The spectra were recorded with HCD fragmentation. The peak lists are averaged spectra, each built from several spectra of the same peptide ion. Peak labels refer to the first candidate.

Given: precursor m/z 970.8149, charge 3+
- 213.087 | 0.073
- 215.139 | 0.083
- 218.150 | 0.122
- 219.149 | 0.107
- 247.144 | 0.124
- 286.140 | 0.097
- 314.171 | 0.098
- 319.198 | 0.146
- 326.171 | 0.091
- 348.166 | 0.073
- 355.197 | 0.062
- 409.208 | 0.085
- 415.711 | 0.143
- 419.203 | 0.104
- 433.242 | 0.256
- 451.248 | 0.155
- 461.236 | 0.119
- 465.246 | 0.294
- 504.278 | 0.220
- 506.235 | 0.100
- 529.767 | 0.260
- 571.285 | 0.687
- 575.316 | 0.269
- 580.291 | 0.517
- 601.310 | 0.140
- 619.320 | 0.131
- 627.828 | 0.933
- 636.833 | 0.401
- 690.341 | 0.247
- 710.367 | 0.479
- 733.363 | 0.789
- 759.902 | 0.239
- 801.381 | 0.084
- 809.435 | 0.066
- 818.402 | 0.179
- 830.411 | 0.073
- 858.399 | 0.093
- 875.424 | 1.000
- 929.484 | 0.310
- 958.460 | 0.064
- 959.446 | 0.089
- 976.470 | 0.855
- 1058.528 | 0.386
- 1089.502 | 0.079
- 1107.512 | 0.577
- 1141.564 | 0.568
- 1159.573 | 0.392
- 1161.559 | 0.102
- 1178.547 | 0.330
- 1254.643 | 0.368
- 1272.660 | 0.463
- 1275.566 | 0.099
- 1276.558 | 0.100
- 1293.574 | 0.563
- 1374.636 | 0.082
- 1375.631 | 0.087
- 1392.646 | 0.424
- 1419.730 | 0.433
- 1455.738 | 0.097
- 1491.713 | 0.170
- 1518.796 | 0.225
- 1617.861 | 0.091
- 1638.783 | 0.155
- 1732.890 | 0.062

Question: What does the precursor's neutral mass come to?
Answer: In daltons, 2909.423, from (m/z − 1.00728) × 3.

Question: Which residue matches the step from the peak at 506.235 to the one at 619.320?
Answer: A gap of 113.085 fits leucine or isoleucine (L/I), residue mass 113.084.

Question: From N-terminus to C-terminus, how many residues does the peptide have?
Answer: A total of 28 residues.

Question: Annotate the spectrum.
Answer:
y2 +AK: 218.150
y3 +T: 319.198
y4 +N: 433.242
y5 +A: 504.278
y6 +A: 575.316
y7 +D: 690.341
y8 +Q: 818.402
y9 +G: 875.424
y10 +T: 976.470
y11 +M: 1107.512
y12 +A: 1178.547
y13 +D: 1293.574
y14 +V: 1392.646
y15 +V: 1491.713
y16 +F: 1638.783
b3 +Q(-17.03)VH: 348.166
b4 +A: 419.203
b5 +S: 506.235
b6 +I: 619.320
b7 +N: 733.363
b8 +P: 830.411
b8++: 415.711
b9 +V: 929.484
b9++: 465.246
b10 +E: 1058.528
b10++: 529.767
b11 +T: 1159.573
b11++: 580.291
b12 +L: 1272.660
b12++: 636.833
b13 +F: 1419.730
b13++: 710.367
b14 +V: 1518.796
b14++: 759.902
b15 +V: 1617.861
b15++: 809.435
b16 +D: 1732.890
y8-NH3: 801.381
y9-NH3: 858.399
y10-H2O: 958.460
y10-NH3: 959.446
y13-H2O: 1275.566
y13-NH3: 1276.558
y14-H2O: 1374.636
b6-H2O: 601.310
b11-H2O: 1141.564
b11-H2O++: 571.285
b12-H2O: 1254.643
b12-H2O++: 627.828
prec++: 1455.738
int TL: 215.139
int FV-CO: 219.149
int FV: 247.144
int VDA: 286.140
int VVD: 314.171
int PVE: 326.171
int FVVD: 461.236
y14-H2O isotope: 1375.631

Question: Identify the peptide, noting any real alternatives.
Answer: Q(-17.03)VHASINPVETLFVVDAMTGQDAANTAK
Match probability: 99%

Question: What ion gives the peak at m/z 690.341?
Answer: Assignment for m/z 690.341: y7, i.e. the last 7 residues (DAANTAK), charge 1+.

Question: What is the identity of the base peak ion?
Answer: The ion y9 gives the peak at m/z 875.424; it corresponds to the last 9 residues (GQDAANTAK), charge 1+.